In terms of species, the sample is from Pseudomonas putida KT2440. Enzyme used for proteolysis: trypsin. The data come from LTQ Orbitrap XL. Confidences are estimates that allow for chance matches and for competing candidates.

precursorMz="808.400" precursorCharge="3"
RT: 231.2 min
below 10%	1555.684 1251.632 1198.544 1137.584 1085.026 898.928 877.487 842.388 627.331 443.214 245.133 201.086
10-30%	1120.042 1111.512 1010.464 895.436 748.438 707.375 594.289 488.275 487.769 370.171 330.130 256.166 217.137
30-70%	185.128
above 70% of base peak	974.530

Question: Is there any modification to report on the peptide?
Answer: Nope.

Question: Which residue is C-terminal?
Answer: Residue: lysine (K).

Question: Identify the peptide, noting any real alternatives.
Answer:
1) ALAEEILKGWNSTDGMLSQMTK (confident)

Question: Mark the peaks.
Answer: y(5) (594.289), y(6) (707.375), y(8) (895.436), y(9) (1010.464), y(10) (1111.512), y(11) (1198.544), y(14) (1555.684), y(15)(2+) (842.388), y(16)(2+) (898.928), y(20)(2+) (1120.042), b(2) (185.128), b(3) (256.166), b(6) (627.331), int. AE (201.086), int. ML-CO (217.137), int. ML (245.133), int. AEE (330.130), int. LAEE (443.214)

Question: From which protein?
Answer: Imelysin-like domain-containing protein (PP_0909, Q88PE1), residues 174 to 195.

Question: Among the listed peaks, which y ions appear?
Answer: y5, y6, y8, y9, y10, y11, y14, y15, y16 and y20.

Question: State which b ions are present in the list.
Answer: b2, b3 and b6.